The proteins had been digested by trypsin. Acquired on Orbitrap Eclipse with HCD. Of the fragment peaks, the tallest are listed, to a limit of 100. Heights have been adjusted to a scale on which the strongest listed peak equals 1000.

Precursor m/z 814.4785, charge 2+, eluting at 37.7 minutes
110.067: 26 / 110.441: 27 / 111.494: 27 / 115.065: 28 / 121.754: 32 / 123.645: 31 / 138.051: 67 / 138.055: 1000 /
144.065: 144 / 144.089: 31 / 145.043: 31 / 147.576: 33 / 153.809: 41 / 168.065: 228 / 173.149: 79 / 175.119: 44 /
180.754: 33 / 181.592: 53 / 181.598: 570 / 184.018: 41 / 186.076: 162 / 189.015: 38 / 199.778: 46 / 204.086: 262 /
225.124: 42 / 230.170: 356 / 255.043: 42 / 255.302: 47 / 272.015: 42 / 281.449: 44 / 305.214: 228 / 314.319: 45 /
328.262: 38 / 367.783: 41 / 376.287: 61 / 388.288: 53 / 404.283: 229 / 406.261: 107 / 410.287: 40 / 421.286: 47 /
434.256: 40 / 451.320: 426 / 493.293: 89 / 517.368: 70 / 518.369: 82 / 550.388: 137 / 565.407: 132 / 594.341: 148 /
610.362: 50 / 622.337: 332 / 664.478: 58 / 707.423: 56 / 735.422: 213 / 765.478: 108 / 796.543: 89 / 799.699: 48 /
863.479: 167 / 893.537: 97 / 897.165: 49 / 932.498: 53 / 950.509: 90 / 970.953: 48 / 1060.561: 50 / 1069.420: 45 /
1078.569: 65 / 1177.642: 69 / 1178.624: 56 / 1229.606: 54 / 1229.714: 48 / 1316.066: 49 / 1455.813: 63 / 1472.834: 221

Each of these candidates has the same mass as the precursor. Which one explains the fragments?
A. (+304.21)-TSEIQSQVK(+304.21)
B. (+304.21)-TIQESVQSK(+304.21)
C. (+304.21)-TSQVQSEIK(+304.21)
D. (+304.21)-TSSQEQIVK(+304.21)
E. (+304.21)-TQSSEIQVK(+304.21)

(A)

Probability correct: 0.99
Explained peaks:
  305.21 whole tag
  406.26 b1
  451.32 y1
  493.29 b2
  550.39 y2
  594.34 a3
  622.34 b3
  707.42 a4
  735.42 b4
  765.48 y4
  863.48 b5
  893.54 y5
  932.50 b6-H2O
  950.51 b6
  1060.56 b7-H2O
  1078.57 b7
  1177.64 b8